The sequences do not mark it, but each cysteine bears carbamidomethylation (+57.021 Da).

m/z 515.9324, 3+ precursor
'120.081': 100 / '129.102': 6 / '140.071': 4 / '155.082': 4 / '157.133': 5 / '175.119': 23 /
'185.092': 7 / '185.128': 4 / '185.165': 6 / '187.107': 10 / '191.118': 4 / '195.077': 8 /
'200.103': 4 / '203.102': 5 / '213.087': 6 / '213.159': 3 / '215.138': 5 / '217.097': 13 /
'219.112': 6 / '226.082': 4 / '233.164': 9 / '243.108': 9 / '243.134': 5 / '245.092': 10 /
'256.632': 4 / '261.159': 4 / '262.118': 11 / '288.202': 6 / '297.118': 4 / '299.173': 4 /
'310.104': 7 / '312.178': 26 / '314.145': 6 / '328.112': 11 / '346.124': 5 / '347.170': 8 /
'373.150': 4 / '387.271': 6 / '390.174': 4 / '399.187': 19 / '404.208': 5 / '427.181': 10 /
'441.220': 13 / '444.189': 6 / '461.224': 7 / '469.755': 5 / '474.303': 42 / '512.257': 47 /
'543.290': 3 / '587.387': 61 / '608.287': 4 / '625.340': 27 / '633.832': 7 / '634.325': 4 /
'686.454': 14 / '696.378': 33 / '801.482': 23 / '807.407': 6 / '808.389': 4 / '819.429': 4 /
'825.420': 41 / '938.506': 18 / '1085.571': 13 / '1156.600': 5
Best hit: FNQAFIEAIAEHR 0.99
Theoretical neutral mass: 1544.7736 Da
Precursor error: +1.2 ppm
Matched intensity: 62%
Bonds covered: 11 of 12
Source protein: Catalase (BATR1942_17545, A0ABM5M350)
Position in protein: 671-683
Observed mass: 1544.775 Da
Ions assigned: 120.08: immonium F, 157.13: internal AI-CO, 175.12: y1, 185.13: internal AI, 191.12: internal AF-CO, 200.10: internal QA, 215.14: internal IE-CO, 219.11: internal AF, 233.16: internal FI-CO, 243.11: internal NQ, 243.13: internal IE, 245.09: b2-NH3, 256.63: y4(2+), 261.16: internal FI, 262.12: b2, 312.18: y2, 314.15: internal NQA, 347.17: internal QAF, 373.15: b3-NH3, 390.17: b3, 404.21: y7-H2O(2+), 441.22: y3, 444.19: b4-NH3, 469.76: y8(2+), 512.26: y4, 543.29: y9(2+), 608.29: b5, 625.34: y5, 633.83: y11-H2O(2+), 634.33: y11-NH3(2+), 696.38: y6, 807.41: y7-H2O, 808.39: y7-NH3, 825.42: y7, 938.51: y8, 1085.57: y9, 1156.60: y10

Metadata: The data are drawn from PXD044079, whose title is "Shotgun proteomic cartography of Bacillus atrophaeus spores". The analysed material came from Bacillus atrophaeus ATCC 9372. Sample conditions: strain: ATCC 9372; material: spores; extract: SDS-PAGE single band, trypsin digest. Proteins were proteolysed with trypsin. What were the spectra measured on? Q Exactive HF.